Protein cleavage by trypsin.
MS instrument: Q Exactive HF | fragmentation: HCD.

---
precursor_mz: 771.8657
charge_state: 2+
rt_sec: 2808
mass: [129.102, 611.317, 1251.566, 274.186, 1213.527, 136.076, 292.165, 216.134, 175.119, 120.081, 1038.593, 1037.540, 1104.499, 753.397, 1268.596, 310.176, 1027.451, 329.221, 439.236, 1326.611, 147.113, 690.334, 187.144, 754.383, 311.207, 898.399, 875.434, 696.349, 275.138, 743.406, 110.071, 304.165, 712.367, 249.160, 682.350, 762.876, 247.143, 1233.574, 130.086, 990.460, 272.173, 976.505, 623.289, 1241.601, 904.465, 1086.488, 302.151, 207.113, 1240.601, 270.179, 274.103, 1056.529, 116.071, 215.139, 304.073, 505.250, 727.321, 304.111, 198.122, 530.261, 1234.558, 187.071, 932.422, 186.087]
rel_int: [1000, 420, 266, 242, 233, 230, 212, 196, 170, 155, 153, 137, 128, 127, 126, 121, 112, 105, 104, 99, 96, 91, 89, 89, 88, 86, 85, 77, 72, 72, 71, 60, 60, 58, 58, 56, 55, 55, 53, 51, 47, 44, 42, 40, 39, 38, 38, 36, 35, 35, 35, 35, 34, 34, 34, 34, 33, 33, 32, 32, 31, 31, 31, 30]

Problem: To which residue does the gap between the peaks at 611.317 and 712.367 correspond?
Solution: Gap 101.050: threonine (T), residue mass 101.048.

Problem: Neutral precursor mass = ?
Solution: Take the m/z, subtract 1.00728, multiply what remains by 2, and you get 1541.717 Da.

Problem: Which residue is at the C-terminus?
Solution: Lysine, K.

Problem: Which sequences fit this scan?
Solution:
1. YKFNDYTPGFYK (almost certain)

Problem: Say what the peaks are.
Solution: [(147.113, "y1"), (310.176, "y2"), (611.317, "y5"), (712.367, "y6"), (875.434, "y7"), (990.460, "y8"), (1104.499, "y9"), (1251.566, "y10"), (690.334, "y11++"), (292.165, "b2"), (439.236, "b3"), (932.422, "b7"), (1086.488, "b9"), (129.102, "y1-H2O"), (130.086, "y1-NH3"), (275.138, "b2-NH3"), (302.151, "int. PGF"), (120.081, "imm(F)"), (136.076, "imm(Y)")]

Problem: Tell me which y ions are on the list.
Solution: y1, y2, y5, y6, y7, y8, y9, y10 and y11.